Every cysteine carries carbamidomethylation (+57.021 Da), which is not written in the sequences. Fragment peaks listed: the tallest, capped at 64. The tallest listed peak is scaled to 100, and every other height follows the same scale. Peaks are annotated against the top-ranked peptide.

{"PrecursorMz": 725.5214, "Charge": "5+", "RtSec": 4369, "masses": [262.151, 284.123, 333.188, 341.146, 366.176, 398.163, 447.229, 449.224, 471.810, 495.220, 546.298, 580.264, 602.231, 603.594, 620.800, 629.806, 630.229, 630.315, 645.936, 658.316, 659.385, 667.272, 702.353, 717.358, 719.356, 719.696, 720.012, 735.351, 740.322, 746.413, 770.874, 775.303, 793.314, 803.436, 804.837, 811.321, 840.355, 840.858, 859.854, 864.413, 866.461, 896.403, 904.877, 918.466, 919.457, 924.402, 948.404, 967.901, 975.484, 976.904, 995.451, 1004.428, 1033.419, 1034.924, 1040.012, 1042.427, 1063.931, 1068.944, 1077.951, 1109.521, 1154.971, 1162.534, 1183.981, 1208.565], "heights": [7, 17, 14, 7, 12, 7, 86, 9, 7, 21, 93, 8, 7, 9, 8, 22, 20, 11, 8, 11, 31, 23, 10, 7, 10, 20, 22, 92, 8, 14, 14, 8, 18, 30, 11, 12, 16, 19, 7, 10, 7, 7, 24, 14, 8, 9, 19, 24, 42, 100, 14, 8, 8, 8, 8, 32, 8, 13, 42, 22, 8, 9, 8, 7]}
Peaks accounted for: 262.151 (y2) | 284.123 (internal PGE) | 333.188 (y3) | 341.146 (internal GPGE) | 366.176 (internal PGGPG) | 447.229 (y4) | 495.220 (internal PGGPGE) | 546.298 (y5) | 602.231 (a6) | 603.594 (b17 3+) | 620.800 (y13-H2O 2+) | 629.806 (y13 2+) | 630.229 (b6) | 658.316 (y14 2+) | 659.385 (y6) | 735.351 (y16 2+) | 740.322 (b14 2+) | 746.413 (y7) | 770.874 (y17 2+) | 803.436 (y8) | 804.837 (b15 2+) | 840.355 (b16 2+) | 840.858 (b16 2+ 13C) | 904.877 (b17 2+) | 918.466 (y9) | 948.404 (b18 2+) | 967.901 (b19-H2O 2+) | 975.484 (y10) | 976.904 (b19 2+) | 1033.419 (b20-H2O 2+) | 1042.427 (b20 2+) | 1068.944 (b21-H2O 2+) | 1077.951 (b21 2+) | 1154.971 (b23 2+)
Peptide candidates:
1. SSSCAHPDHTKEAAEAESGMAPGGPGEGDGSLVNASR (prob. 99%)
Modifications: only the fixed ones
Elemental formula: C144H227N47O59S2
Error: +1.6 ppm
Bond coverage: 20 of 36
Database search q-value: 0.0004
Species: Homo sapiens
Observed mass: 3622.571 Da
Order not shown by the fragments: S1-H6, P7-A14, P22-G23, P25-E27, S36-R37

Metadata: The study's record names Homo sapiens and Mus musculus. Digestion was done with trypsin. The measurements were made on Q Exactive.